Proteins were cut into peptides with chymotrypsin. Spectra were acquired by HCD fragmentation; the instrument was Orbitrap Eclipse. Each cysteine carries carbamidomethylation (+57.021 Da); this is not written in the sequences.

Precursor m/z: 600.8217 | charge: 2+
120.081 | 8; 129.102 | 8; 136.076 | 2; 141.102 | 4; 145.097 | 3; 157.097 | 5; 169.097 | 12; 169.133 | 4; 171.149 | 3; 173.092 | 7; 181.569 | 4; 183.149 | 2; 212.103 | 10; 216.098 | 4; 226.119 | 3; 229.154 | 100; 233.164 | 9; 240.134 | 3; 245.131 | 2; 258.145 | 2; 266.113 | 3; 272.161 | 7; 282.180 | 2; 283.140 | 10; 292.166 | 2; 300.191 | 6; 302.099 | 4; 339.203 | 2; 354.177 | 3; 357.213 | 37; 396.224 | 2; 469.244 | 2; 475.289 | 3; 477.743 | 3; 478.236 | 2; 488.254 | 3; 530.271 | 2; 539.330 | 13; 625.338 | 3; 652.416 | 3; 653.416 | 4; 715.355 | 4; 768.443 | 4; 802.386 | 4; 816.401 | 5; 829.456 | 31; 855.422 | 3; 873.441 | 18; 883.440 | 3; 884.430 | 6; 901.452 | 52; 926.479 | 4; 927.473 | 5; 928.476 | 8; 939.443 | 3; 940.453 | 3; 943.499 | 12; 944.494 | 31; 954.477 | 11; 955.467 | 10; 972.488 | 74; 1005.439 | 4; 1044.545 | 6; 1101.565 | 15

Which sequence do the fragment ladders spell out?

With a charge of 2+, the precursor at m/z 600.8217 amounts to 1199.629 Da as a neutral molecule.

y series (read from the C-terminus; start 19.018, water plus a proton):
y2 229.154: +210.136 = a mass that would fit L/I + P
y3 300.191: +71.037 = A
y 829.456: +529.265 = an open gap
y 943.499: +114.043 = N
y 1044.545: +101.046 = T
y 1101.565: +57.020 = G
The last y ion falls 99.07 short of MH+, which corresponds to V

b series read N-terminus first; origin at a proton (1.007):
b 157.097: +156.090 = a mass that would fit R, or G + V
b 258.145: +101.048 = T
b 469.244: +211.099 = a mass that would fit N + P
b 625.338: +156.094 = R
b 901.452: +276.114 = a mass that would fit E + F
b 972.488: +71.036 = A
Taking water and the last b ion from MH+ leaves 210.14 = a mass that would fit L/I + P

Across the two ladders, b 469.244 to the complement of y 829.456: 97.06 = P

Reading, N- to C-terminus: VGTNPR<276.114>A<210.136> (unresolved stretches are given as masses).

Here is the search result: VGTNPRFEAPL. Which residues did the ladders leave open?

FE weighs 276.111, for the gap of 276.114.
PL weighs 210.137, for the gap of 210.136.
Calculated mass 1199.630 Da; observed 1199.629 Da.

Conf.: confident
Marked peaks:
- 120.081: Imm-F
- 129.102: a2
- 141.102: internal AP-CO
- 157.097: b2
- 169.097: internal AP
- 212.103: internal NP
- 216.098: internal TN
- 229.154: y2
- 240.134: b3-H2O
- 258.145: b3
- 282.180: y3-H2O
- 300.191: y3
- 354.177: b4-H2O
- 469.244: b5
- 477.743: b9-H2O++
- 478.236: b9-NH3++
- 530.271: internal PRFE
- 625.338: b6
- 829.456: y7
- 883.440: b8-H2O
- 884.430: b8-NH3
- 901.452: b8
- 926.479: y8-NH3
- 943.499: y8
- 944.494: a9
- 954.477: b9-H2O
- 955.467: b9-NH3
- 972.488: b9
- 1044.545: y9
- 1101.565: y10